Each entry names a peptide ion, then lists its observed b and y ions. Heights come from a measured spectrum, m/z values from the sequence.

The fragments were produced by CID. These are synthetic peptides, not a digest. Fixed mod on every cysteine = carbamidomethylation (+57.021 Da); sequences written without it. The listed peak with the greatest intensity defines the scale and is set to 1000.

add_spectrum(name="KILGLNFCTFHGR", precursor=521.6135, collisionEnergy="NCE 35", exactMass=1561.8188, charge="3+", mz=[175.119, 232.140, 242.186, 258.638, 263.192, 309.161, 355.270, 369.199, 389.177, 393.747, 412.292, 462.711, 473.763, 516.268, 576.274, 597.821, 604.785, 617.315, 639.419, 661.327, 666.350, 694.861, 717.869, 777.346, 786.487, 924.414, 1038.457], RelativeIntensity=[30, 60, 30, 20, 20, 20, 40, 130, 70, 30, 20, 60, 30, 310, 50, 10, 350, 180, 70, 1000, 50, 60, 700, 110, 40, 30, 20], label=["y1", "y2", "b2", "y4++", "b5++", "y5++", "b3", "y3", "y6++", "b7++", "b4", "y7++", "b8++", "y4", "y9++", "b10++", "y10++", "y5", "b6", "y11++", "b11++", "b12++", "y12++", "y6", "b7", "y7", "y8"])

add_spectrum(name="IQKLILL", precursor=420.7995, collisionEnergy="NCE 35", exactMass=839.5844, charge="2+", mz=[132.102, 242.150, 245.186, 298.710, 300.228, 355.252, 358.270, 364.257, 370.245, 471.354, 483.329, 596.413, 599.449, 709.497, 727.508], RelativeIntensity=[260, 330, 300, 50, 20, 770, 40, 280, 80, 40, 70, 360, 1000, 820, 300], label=["y1", "b2", "y2", "b5++", "y5++", "b6++", "y3", "y6++", "b3", "y4", "b4", "b5", "y5", "b6", "y6"])

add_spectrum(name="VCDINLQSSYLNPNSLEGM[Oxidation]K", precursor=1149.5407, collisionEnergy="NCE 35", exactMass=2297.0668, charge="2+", mz=[351.170, 375.133, 480.212, 488.217, 593.296, 602.260, 680.328, 715.344, 794.371, 843.403, 891.424, 905.936, 930.435, 962.478, 1005.467, 1017.467, 1019.991, 1100.006, 1118.551, 1180.530, 1281.614, 1293.614, 1368.646, 1407.657, 1455.678, 1583.737, 1618.753, 1696.821, 1705.785, 1810.864, 1818.869, 1947.912], RelativeIntensity=[30, 30, 40, 20, 50, 30, 60, 70, 40, 90, 1000, 20, 50, 30, 760, 50, 30, 20, 340, 70, 230, 190, 190, 360, 450, 220, 50, 80, 10, 100, 40, 60], label=["y3", "b3", "y4", "b4", "y5", "b5", "y6", "b6", "y7", "b7", "y8", "y16++", "b8", "y17++", "y9", "b9", "y18++", "y19++", "y10", "b10", "y11", "b11", "y12", "b12", "y13", "y14", "b14", "y15", "b15", "y16", "b16", "b17"])

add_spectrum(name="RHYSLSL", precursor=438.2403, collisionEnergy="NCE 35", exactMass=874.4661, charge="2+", mz=[132.102, 219.134, 272.635, 294.167, 329.177, 332.218, 360.190, 372.693, 419.250, 457.231, 544.263, 582.313, 657.347, 744.379], RelativeIntensity=[60, 450, 40, 150, 170, 40, 10, 1000, 50, 150, 150, 80, 680, 210], label=["y1", "y2", "b4++", "b2", "b5++", "y3", "y6++", "b6++", "y4", "b3", "b4", "y5", "b5", "b6"])

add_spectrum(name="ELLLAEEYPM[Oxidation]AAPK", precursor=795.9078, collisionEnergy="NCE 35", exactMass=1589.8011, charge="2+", mz=[243.134, 244.166, 315.203, 356.218, 386.240, 469.302, 533.275, 540.339, 561.760, 618.302, 630.328, 669.382, 674.844, 731.387, 922.434, 961.488, 1051.476, 1058.540, 1122.514, 1205.576, 1235.598, 1276.613, 1347.650, 1348.682], RelativeIntensity=[40, 150, 130, 150, 40, 110, 40, 190, 20, 70, 1000, 210, 190, 20, 580, 610, 950, 30, 890, 40, 290, 290, 680, 160], label=["b2", "y2", "y3", "b3", "y4", "b4", "y5", "b5", "y10++", "y11++", "y6", "b6", "y12++", "y13++", "y8", "b8", "y9", "b9", "y10", "b10", "y11", "b11", "b12", "y12"])